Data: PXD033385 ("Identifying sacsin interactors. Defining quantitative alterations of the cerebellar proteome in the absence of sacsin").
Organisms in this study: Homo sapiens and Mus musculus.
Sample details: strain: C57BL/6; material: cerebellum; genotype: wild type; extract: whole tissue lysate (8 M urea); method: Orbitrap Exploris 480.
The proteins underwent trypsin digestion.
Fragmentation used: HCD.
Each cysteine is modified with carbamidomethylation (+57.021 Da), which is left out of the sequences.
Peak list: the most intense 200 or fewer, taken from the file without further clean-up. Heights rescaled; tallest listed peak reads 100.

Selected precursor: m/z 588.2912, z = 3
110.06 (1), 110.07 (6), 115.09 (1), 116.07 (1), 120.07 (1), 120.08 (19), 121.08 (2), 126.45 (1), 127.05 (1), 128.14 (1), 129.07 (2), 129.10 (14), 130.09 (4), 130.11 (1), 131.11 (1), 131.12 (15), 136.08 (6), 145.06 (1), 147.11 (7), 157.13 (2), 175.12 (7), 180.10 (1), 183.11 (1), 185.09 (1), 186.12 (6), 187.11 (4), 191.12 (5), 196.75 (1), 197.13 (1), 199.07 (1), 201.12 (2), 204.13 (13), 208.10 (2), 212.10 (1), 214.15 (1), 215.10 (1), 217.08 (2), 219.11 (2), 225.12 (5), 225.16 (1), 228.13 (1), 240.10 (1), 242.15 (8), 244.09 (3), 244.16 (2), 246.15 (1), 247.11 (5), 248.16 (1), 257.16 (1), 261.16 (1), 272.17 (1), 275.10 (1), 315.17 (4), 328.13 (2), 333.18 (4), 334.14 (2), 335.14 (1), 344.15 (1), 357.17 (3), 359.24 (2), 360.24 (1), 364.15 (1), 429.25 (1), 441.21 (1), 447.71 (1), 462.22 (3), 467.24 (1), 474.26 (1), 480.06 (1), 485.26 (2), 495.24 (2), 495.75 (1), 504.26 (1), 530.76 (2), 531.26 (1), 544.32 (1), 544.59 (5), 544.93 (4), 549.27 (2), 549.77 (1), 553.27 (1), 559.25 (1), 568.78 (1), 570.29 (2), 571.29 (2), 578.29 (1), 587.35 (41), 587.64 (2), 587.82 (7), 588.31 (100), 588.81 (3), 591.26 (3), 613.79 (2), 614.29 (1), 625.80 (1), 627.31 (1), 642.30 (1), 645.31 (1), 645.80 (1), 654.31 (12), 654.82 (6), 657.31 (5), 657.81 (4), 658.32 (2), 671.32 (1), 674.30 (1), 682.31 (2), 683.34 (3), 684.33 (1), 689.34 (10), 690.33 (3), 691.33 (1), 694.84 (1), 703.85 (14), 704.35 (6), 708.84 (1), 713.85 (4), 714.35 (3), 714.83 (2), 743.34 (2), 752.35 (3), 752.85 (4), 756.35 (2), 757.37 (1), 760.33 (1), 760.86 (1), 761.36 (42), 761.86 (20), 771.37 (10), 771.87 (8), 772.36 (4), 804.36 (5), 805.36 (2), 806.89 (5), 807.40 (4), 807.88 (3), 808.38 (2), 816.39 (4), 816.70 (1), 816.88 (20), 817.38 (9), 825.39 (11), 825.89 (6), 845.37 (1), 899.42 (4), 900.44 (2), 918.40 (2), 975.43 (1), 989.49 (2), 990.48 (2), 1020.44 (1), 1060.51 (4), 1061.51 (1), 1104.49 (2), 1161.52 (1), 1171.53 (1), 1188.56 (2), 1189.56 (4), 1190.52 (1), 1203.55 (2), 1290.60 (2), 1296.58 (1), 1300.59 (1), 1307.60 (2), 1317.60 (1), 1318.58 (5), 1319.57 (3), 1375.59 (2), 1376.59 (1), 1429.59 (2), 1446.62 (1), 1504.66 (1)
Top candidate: LQDVGNERFLEEEGK
Match confidence: 99%
Modifications: none
Formula: C75H119N21O28
Theoretical neutral mass: 1761.8533 Da
Bonds covered: 12 of 14
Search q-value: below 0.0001
Matched peaks: 120.08 -> F immonium, 121.08 -> F immonium isotope, 129.10 -> y1-H2O, 130.09 -> y1-NH3, 130.11 -> y1-H2O isotope, 147.11 -> y1, 186.12 -> y2-H2O, 187.11 -> y2-NH3, 204.13 -> y2, 214.15 -> a2, 215.10 -> int(DV), 225.12 -> b2-NH3, 242.15 -> b2, 244.09 -> int(QD), 261.16 -> int(FL), 315.17 -> y3-H2O, 333.18 -> y3, 357.17 -> b3, 462.22 -> y4, 504.26 -> y8 2+, 568.78 -> y9 2+, 578.29 -> b10-NH3 2+, 591.26 -> y5, 625.80 -> y10 2+, 627.31 -> b6, 645.31 -> y11-H2O 2+, 645.80 -> y11-NH3 2+, 654.31 -> y11 2+, 654.82 -> y11 2+ isotope, 694.84 -> y12-H2O 2+, 703.85 -> y12 2+, 704.35 -> y12 2+ isotope, 752.35 -> y13-H2O 2+, 752.85 -> y13-NH3 2+, 756.35 -> b7, 761.36 -> y13 2+, 761.86 -> y13 2+ isotope, 771.37 -> b13-H2O 2+, 771.87 -> b13-H2O 2+ isotope, 816.39 -> y14-H2O 2+, 816.88 -> y14-NH3 2+, 817.38 -> y14-NH3 2+ isotope, 825.39 -> y14 2+, 825.89 -> y14 2+ isotope, 989.49 -> y8-H2O, 990.48 -> y8-NH3, 1290.60 -> y11-NH3, 1307.60 -> y11, 1504.66 -> y13-NH3